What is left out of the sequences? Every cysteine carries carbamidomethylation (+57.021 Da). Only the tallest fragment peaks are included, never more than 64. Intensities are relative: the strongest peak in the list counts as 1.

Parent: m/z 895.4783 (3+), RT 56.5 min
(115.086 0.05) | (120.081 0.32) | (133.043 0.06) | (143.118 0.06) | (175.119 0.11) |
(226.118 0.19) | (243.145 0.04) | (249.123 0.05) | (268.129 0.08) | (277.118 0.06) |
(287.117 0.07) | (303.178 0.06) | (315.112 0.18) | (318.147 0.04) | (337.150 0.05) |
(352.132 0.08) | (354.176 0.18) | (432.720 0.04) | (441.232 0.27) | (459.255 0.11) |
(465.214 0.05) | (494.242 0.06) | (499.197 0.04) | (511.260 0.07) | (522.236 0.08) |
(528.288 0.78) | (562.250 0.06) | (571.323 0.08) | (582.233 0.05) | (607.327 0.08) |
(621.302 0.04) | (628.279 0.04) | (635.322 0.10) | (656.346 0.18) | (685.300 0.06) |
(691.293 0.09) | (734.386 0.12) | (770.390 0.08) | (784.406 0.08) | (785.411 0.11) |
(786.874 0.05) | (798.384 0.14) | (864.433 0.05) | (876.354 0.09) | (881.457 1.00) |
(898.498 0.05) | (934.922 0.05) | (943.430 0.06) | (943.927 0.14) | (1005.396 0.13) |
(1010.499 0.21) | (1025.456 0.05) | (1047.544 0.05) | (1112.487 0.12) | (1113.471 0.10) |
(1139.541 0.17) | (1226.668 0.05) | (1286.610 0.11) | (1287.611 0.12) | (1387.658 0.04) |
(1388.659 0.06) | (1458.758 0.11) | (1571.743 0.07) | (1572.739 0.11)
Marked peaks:
ion	m/z
immonium F	120.081
y(5)	459.255
b(8)	785.411
b(9)	898.498
y(10)	1047.544
b(12)	1226.668
y(14)	1458.758
Top candidate: LAGSKDNVISQIPSQVQELAFPGSAK (tentative, 55%)
Neutral mass: 2683.413 Da

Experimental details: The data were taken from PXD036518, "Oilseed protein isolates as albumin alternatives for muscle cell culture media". Proteolytic enzyme: trypsin. Spectra were recorded on Orbitrap Exploris 480 using HCD fragmentation.